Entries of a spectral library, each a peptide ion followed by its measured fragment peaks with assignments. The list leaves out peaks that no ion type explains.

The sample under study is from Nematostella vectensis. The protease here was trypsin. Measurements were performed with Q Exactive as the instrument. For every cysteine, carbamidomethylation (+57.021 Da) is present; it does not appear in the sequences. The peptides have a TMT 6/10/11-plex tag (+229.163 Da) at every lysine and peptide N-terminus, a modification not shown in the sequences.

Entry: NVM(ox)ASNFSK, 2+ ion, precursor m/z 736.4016
120.080 (I=6)(imm(F))  230.169 (I=100)(tag ion)  316.217 (I=19)(a_1)  344.212 (I=37)(b_1)  376.274 (I=22)(y_1)
415.285 (I=64)(a_2)  443.281 (I=29)(b_2)  463.305 (I=12)(y_2)  526.317 (I=11)(b_3-CH4SO)  597.354 (I=14)(b_4-CH4SO)
610.373 (I=10)(y_3)  684.381 (I=6)(b_5-CH4SO)  724.415 (I=11)(y_4)  798.426 (I=10)(b_6-CH4SO)  811.451 (I=17)(y_5)
882.483 (I=21)(y_6)  945.492 (I=9)(b_7-CH4SO)  965.521 (I=23)(y_7-CH4SO)  1032.520 (I=7)(b_8-CH4SO)  1064.583 (I=9)(y_8-CH4SO)
Confidence: confident

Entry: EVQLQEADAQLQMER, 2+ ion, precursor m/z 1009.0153
101.071 (I=11)(imm(Q))  175.119 (I=75)(y_1)  230.170 (I=100)(tag ion)  242.150 (I=11)(internal QL)  331.217 (I=33)(a_1)
359.212 (I=96)(b_1)  430.285 (I=19)(a_2)  458.280 (I=44)(b_2)  558.346 (I=11)(a_3)  586.339 (I=88)(b_3)
699.422 (I=32)(b_4)  827.481 (I=19)(b_5)  875.437 (I=64)(y_7)  956.521 (I=25)(b_6)  1000.507 (I=19)(parent-NH3++)
1001.001 (I=42)(parent-NH3++ 13C)  1061.508 (I=19)(y_9)  1142.584 (I=27)(b_8)  1190.547 (I=13)(y_10)  1318.602 (I=18)(y_11)
1341.676 (I=11)(b_10)  1431.689 (I=16)(y_12)  1559.735 (I=11)(y_13)
Confidence: confident

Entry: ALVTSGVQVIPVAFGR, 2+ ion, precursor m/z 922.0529
112.087 (I=8)(imm(R-NH3))  169.133 (I=7)(internal PV-CO)  175.118 (I=26)(y_1)  197.127 (I=8)(internal PV)  215.113 (I=8)(y_2-NH3)
230.169 (I=85)(tag ion)  232.139 (I=9)(y_2)  268.164 (I=14)(internal PVA)  273.211 (I=34)(a_1)  301.205 (I=100)(b_1)
379.207 (I=8)(y_3)  386.294 (I=23)(a_2)  414.289 (I=100)(b_2)  450.243 (I=11)(y_4)  485.362 (I=14)(a_3)
513.357 (I=64)(b_3)  614.404 (I=26)(b_4)  629.336 (I=12)(y_6-NH3)  646.363 (I=50)(y_6)  701.436 (I=13)(b_5)
740.445 (I=7)(b_6-H2O)  758.456 (I=27)(b_6)  857.524 (I=29)(b_7)  985.582 (I=29)(b_8)  1084.650 (I=25)(b_9)
1142.661 (I=14)(y_11)  1197.734 (I=13)(b_10)  1229.693 (I=16)(y_12)  1330.741 (I=27)(y_13)  1429.809 (I=13)(y_14)
1542.893 (I=8)(y_15)
Confidence: confident

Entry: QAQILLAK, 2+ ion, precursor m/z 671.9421
200.103 (I=6)(internal AQ)  230.170 (I=100)(tag ion)  313.186 (I=6)(internal AQI)  330.233 (I=22)(a_1)  358.228 (I=46)(b_1)
376.275 (I=39)(y_1)  401.270 (I=6)(a_2)  429.265 (I=27)(b_2)  447.312 (I=34)(y_2)  529.329 (I=7)(a_3)
557.323 (I=53)(b_3)  560.396 (I=28)(y_3)  663.430 (I=15)(parent-NH3++)  783.490 (I=37)(b_5)  786.563 (I=17)(y_5)
896.574 (I=26)(b_6)  914.620 (I=13)(y_6)  967.610 (I=12)(b_7)  985.659 (I=25)(y_7)
Confidence: confident

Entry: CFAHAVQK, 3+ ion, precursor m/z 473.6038
110.071 (I=22)(imm(H))  120.081 (I=2)(imm(F))  230.169 (I=100)(tag ion)  376.274 (I=76)(y_1)  390.198 (I=2)(b_1)
487.305 (I=2)(y_2-NH3)  504.331 (I=6)(y_2)  537.267 (I=4)(b_2)  580.309 (I=1)(a_3)  603.401 (I=5)(y_3)
608.304 (I=11)(b_3)  674.438 (I=2)(y_4)  717.367 (I=7)(a_4)  745.362 (I=9)(b_4)  816.398 (I=2)(b_5)
Confidence: confident

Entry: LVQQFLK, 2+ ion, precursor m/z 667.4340
101.071 (I=3)(imm(Q))  120.080 (I=7)(imm(F))  230.169 (I=100)(tag ion)  257.124 (I=3)(internal QQ)  315.257 (I=28)(a_1)
343.252 (I=60)(b_1)  376.274 (I=42)(y_1)  414.326 (I=7)(a_2)  442.320 (I=34)(b_2)  489.357 (I=20)(y_2)
542.385 (I=3)(a_3)  570.378 (I=24)(b_3)  636.425 (I=20)(y_3)  658.917 (I=13)(parent-NH3++)  670.442 (I=5)(a_4)
698.435 (I=20)(b_4)  746.472 (I=3)(y_4-H2O)  764.482 (I=17)(y_4)  817.506 (I=4)(a_5)  845.503 (I=19)(b_5)
875.516 (I=8)(y_5-NH3)  892.539 (I=24)(y_5)  958.586 (I=12)(b_6)  991.607 (I=29)(y_6)
Confidence: confident